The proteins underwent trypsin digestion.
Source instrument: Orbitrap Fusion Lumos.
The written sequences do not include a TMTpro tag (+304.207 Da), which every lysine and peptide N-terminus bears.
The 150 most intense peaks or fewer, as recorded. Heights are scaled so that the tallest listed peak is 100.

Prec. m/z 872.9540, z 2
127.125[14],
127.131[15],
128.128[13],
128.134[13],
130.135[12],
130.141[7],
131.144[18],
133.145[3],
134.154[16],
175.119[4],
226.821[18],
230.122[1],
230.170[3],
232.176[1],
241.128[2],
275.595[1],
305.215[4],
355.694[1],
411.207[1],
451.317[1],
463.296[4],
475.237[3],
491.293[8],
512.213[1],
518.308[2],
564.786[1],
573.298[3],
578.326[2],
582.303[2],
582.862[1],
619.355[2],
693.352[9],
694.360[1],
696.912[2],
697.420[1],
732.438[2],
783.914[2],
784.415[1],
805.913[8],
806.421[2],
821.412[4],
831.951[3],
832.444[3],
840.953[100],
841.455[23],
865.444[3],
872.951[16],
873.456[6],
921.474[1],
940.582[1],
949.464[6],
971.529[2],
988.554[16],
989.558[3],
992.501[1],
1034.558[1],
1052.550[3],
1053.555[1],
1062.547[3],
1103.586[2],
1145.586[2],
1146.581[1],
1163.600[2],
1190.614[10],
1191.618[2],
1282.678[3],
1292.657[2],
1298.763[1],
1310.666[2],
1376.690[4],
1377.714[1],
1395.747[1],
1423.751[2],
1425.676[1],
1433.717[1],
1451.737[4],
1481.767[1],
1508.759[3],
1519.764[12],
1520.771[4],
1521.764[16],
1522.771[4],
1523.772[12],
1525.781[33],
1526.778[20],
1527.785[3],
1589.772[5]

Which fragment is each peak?
127.125 tag reporter | 127.131 tag reporter | 128.128 tag reporter | 128.134 tag reporter | 130.135 tag reporter | 130.141 tag reporter | 131.144 tag reporter | 133.145 tag reporter | 134.154 tag reporter | 175.119 y1 | 305.215 intact tag | 463.296 a1 | 491.293 b1 | 518.308 y4-CH4SO | 578.326 b2 | 582.303 y4 | 619.355 y5-CH4SO | 693.352 b3 | 694.360 b3 isotope | 732.438 y6-CH4SO | 821.412 b4 | 840.953 prec-CH4SO++ | 841.455 prec-CH4SO++ isotope | 872.951 prec++ | 873.456 prec++ isotope | 921.474 a5 | 949.464 b5 | 988.554 y8-CH4SO | 989.558 y8-CH4SO isotope | 1034.558 a6 | 1052.550 y8 | 1053.555 y8 isotope | 1062.547 b6 | 1103.586 y9-CH4SO | 1145.586 b7-H2O | 1146.581 b7-H2O isotope | 1163.600 b7 | 1190.614 y10-CH4SO | 1191.618 y10-CH4SO isotope | 1282.678 a8 | 1292.657 b8-H2O | 1310.666 b8 | 1395.747 a9 | 1423.751 b9

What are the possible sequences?
- WSDQQLTFLM(+15.99)R (prob. 0.99)

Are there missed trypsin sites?
Count: 0.

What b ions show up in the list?
b1, b2, b3, b4, b5, b6, b7, b8 and b9.

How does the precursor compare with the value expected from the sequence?
Since the calculated m/z is 872.9542, the error works out to -0.2 ppm.

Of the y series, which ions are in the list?
y1, y4 and y8.